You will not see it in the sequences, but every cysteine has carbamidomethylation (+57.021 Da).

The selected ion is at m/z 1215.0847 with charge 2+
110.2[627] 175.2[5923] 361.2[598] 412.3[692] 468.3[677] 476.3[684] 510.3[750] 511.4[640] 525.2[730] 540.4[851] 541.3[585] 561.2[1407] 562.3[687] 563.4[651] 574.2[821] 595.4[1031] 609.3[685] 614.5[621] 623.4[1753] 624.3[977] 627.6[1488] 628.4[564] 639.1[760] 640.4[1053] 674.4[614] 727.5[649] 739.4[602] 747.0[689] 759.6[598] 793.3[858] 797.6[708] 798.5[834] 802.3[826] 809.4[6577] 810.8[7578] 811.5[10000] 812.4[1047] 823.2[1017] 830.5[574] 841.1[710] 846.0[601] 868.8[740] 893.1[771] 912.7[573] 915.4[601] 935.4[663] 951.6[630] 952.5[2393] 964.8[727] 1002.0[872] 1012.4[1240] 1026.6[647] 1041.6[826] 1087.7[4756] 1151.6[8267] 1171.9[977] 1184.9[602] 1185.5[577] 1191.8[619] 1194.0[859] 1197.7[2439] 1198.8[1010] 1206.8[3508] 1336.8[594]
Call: VTVEGHADERGTPEYNISLGER [fairly high, 90%]
Modified residues: none | Molecular formula: C102H161N31O38 | Calculated monoisotopic mass: 2428.1619 Da | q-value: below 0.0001 | Measured neutral mass: 2428.155 Da | Residues whose order the peaks leave open: V1-H6, A7-D8, E9-G11, T12-E14, Y15-N16, S18-L19, G20-E21
Fragment matches: 175.2 = y1 +R, 361.2 = y3 +GE, 561.2 = y5 +SL, 674.4 = y6 +I, 951.6 = y8 +YN, 810.8 = y14²⁺, 623.4 = b6, 809.4 = b8 +AD, 1151.6 = b11 +ERG, 468.3 = b5-H2O, 595.4 = a6, 110.2 = imm H, 562.3 = y5 13C

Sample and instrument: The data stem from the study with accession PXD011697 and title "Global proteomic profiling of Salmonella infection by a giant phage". Species: Salmonella phage SPN3US. Sample details: material: cells; medium: M9CA medium with glucose. Protease used: trypsin. Spectra from Orbitrap Fusion Lumos. Expect fragment mass errors of up to 0.5 m/z.